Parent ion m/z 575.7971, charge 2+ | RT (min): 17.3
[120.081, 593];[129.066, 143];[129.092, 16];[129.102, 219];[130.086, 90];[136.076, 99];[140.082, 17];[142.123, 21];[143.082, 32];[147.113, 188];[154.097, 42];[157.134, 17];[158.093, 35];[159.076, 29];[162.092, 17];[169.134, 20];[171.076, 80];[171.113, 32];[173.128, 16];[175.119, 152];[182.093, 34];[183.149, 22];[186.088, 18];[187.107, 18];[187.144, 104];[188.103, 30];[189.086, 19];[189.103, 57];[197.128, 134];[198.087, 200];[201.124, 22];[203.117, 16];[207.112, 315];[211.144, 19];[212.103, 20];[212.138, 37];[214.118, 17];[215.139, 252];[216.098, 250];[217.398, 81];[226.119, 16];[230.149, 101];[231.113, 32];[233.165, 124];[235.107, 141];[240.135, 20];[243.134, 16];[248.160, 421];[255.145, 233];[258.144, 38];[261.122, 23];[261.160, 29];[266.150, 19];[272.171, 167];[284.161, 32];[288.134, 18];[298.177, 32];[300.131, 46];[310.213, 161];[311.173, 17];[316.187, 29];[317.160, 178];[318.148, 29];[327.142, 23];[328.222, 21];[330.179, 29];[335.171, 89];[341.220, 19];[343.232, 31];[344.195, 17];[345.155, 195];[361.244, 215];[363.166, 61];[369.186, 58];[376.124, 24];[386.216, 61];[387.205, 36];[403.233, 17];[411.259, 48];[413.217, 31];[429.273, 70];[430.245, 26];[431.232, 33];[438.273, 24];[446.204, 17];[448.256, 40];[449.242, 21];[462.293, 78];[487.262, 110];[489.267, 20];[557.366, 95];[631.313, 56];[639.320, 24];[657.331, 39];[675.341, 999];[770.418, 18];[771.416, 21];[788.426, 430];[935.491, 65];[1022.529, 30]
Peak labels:
  175.119 y1 +R
  272.171 y2 +P
  386.216 y3 +N
  487.262 y4 +T
  675.341 y6 +TS
  788.426 y7 +I
  935.491 y8 +F
  1022.529 y9 +S
  129.066 b2 +GA
  216.098 b3 +S
  363.166 b4 +F
  158.093 y1-NH3
  255.145 y2-NH3
  369.186 y3-NH3
  657.331 y6-H2O
  770.418 y7-H2O
  198.087 b3-H2O
  345.155 b4-H2O
  188.103 a3
  335.171 a4
  159.076 AS internal
  171.076 TS-H2O internal
  187.144 IT-CO internal
  189.086 TS internal
  197.128 IT-H2O internal
  207.112 SF-CO internal
  212.103 NP internal
  215.139 IT internal
  233.165 FI-CO internal
  235.107 SF internal
  261.160 FI internal
  449.242 SFIT internal
  120.081 imm F
Possible identities:
  GASFITSTNPR (confidence 0.99)
Modifications: none; Mass error: +1.6 ppm; Backbone bonds with an ion: 8 of 10; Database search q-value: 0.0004; Organism: Mus musculus; Observed mass: 1149.580 Da; Order not shown by the fragments: G1-A2, T6-S7

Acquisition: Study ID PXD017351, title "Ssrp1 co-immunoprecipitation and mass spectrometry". The sample derives from Mus musculus. Conditions of this sample: strain: E14 embryonic stem cells; material: cells; treatment: control: 3HA tag only (empty pCAG-3HA); extract: anti-HA immunoprecipitation. Proteins were digested with trypsin. The spectra come from Q Exactive, and fragmentation was by HCD.